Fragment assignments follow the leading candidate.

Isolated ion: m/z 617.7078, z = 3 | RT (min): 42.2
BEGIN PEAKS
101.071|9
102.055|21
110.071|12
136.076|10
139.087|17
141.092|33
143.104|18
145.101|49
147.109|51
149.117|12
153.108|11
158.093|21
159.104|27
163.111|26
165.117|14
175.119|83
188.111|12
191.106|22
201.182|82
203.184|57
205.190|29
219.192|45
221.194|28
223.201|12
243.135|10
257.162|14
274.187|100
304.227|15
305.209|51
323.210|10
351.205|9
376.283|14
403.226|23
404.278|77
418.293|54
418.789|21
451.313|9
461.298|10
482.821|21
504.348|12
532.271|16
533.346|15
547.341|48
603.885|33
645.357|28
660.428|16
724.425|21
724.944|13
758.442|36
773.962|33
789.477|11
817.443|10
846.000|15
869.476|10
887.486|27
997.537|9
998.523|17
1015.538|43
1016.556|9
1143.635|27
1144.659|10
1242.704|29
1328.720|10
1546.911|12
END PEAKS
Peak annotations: 101.07 = immonium Q, 102.06 = immonium E, 158.09 = y1-NH3, 175.12 = y1, 243.14 = int EL, 257.16 = y2-NH3, 274.19 = y2, 376.28 = a1, 403.23 = y3, 404.28 = b1, 418.79 = b2^2, 482.82 = b3^2, 532.27 = y4, 547.34 = b4^2, 603.89 = b5^2, 645.36 = y5, 660.43 = b6^2, 724.43 = y9^2, 724.94 = b7^2, 758.44 = y6, 789.48 = b8^2, 869.48 = y7-H2O, 887.49 = y7, 997.54 = y8-H2O, 998.52 = y8-NH3, 1015.54 = y8
Peptide call: [+304.2054]-VK[+304.2054]QELLEEVR
Reliability: 0.99
Formula: C68[13C]14H143N21[15N]2O24
Mass error: -3.8 ppm
Share of listed intensity explained: 45%
Backbone bonds with an ion: 9 of 9
Protein: Vasodilator stimulated phosphoprotein (VASP, A0A8C2RWY1)
Residues: 350-359
Residues whose order the peaks leave open: none

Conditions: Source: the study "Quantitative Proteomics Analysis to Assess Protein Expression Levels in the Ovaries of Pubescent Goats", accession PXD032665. Sampled organism(s): Capra hircus. Sample details: strain: Anhui white goat; material: ovary; itraq mix: prepubertal and pubertal ovaries. The proteins underwent trypsin digestion. Mass spectrometer used: Q Exactive HF.